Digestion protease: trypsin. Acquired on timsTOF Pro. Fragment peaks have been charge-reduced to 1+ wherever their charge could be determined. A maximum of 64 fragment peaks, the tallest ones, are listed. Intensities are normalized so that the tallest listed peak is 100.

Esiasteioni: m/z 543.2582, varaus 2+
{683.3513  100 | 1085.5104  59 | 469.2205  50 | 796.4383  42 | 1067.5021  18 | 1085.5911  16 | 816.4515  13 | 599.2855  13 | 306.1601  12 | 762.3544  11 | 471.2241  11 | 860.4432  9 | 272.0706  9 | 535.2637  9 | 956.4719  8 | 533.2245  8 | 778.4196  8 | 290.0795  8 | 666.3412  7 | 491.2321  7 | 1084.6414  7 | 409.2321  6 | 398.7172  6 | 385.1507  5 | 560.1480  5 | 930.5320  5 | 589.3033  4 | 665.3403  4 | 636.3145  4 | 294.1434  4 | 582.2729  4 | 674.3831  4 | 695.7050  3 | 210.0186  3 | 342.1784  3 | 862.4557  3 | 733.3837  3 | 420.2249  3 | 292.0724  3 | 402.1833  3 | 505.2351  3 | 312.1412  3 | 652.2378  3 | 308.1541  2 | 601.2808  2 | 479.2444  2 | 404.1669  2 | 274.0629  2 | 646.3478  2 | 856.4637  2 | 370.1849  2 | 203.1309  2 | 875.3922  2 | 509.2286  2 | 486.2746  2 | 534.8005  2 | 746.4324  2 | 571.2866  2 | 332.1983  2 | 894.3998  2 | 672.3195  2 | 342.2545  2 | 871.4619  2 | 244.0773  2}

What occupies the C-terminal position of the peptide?
That is arginine (R).

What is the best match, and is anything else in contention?
EC[Carbamidomethyl]IK[hydroxyisobutyryl]YMR, probability 90%

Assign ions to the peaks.
- b2-18, 272.0706
- b2, 290.0795
- y2, 306.1601
- y4(2+), 342.1784
- b3-18, 385.1507
- y5(2+), 398.7172
- y3, 469.2205
- b4-18, 599.2855
- y4-18, 665.3403
- y4, 683.3513
- b5-18, 762.3544
- y5, 796.4383
- y6, 956.4719
- precursor, 1085.5104

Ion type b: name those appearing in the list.
b2.

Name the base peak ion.
m/z 683.3513 corresponds to y4, i.e. the last 4 residues (KYMR), charge 1+.